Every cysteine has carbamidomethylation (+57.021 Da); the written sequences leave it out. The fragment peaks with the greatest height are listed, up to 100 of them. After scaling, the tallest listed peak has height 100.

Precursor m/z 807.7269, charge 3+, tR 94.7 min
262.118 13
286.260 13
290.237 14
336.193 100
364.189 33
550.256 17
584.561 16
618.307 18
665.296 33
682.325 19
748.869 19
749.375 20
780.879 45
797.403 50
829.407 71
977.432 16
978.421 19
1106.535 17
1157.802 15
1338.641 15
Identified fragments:
682.33	y(5)
780.88	y(13)++
829.41	y(14)++ +P
364.19	b(2) +K(lac)Y
665.30	b(4) +WD
336.19	a(2)
Candidate: K(lac)YWDVPPPGFEHITPM(ox)QYK
Reliability: 40%
Next best: none
Observed mass: 2420.159 Da

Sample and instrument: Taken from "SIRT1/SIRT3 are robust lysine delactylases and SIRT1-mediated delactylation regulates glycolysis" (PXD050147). Sample source (organism): Homo sapiens. Sample conditions: strain: HepG2; material: cells; health: hepatoblastoma; genotype: wild type; extract: lysine lactylation peptide enrichment (pan anti-Kla). Peptides were produced with trypsin as the protease. The peptide ions were fragmented by HCD; the mass spectrometer was Q Exactive HF.